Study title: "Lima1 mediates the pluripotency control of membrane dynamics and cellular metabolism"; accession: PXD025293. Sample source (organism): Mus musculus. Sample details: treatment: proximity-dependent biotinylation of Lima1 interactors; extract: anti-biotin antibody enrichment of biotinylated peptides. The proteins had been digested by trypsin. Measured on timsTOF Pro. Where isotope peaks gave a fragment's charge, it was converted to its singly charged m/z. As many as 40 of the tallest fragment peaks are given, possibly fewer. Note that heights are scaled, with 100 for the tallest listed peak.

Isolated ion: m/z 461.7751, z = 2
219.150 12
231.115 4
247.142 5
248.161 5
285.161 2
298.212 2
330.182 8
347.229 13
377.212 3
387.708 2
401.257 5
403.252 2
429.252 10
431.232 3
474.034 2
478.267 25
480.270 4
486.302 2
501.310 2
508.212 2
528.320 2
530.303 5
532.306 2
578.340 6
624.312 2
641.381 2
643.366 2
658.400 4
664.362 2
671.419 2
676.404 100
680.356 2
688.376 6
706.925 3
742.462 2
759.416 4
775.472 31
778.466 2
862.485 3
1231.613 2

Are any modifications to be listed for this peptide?
No reportable modification.

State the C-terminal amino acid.
That is lysine (K).

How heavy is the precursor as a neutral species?
921.536 Da [(m/z − 1.00728) × 2].

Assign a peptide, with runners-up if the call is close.
  FVVVMVTK - 99%

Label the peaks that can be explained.
219.150 [a2], 231.115 [VM internal], 247.142 [b2], 248.161 [y2], 298.212 [VVV internal], 330.182 [VVM internal], 347.229 [y3], 429.252 [VVVM internal], 431.232 [VMVT internal], 478.267 [y4], 658.400 [y6-H2O], 676.404 [y6], 775.472 [y7]

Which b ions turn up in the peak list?
b2.

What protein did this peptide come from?
UV excision repair protein RAD23 homolog A (Rad23a, P54726), residues 71 to 78; it is shared, with other genes numbering 1.

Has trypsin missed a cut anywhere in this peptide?
None were missed.

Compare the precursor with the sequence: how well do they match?
Theory gives m/z 461.7752; the error is then -0.1 ppm.